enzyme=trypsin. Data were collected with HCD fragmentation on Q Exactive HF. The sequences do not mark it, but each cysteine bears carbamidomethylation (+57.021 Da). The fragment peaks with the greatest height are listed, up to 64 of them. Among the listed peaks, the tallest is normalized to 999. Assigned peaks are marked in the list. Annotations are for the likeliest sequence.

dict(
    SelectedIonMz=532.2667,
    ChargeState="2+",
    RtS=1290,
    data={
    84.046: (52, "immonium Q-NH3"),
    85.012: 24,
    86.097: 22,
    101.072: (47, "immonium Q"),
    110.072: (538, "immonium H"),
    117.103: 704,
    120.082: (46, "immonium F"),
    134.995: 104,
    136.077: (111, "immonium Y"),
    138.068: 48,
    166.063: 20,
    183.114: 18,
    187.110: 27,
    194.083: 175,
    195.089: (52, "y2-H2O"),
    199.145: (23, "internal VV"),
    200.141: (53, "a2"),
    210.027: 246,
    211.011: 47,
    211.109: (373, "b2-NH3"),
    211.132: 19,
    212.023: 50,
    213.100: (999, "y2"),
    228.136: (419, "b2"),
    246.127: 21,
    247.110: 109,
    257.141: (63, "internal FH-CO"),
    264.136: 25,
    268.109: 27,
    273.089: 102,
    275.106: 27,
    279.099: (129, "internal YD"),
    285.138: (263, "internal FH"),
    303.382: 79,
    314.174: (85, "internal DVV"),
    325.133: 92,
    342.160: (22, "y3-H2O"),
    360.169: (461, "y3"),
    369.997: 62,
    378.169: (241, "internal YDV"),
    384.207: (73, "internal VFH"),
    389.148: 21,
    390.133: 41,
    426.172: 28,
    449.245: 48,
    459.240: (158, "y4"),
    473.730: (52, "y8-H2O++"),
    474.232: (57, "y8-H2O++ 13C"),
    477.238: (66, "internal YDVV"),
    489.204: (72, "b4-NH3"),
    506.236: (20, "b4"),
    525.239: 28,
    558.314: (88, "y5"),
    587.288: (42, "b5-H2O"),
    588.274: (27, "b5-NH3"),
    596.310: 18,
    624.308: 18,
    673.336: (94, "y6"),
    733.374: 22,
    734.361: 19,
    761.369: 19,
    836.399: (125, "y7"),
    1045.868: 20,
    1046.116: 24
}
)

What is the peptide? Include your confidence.
VQYDVVFHG
Certainty: firm
Other possibilities: n/a

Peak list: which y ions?
y2, y3, y4, y5, y6 and y7.

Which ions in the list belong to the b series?
b2 and b4.

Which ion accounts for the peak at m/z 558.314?
m/z 558.314 = y5; the last 5 residues (VVFHG), charge 1+.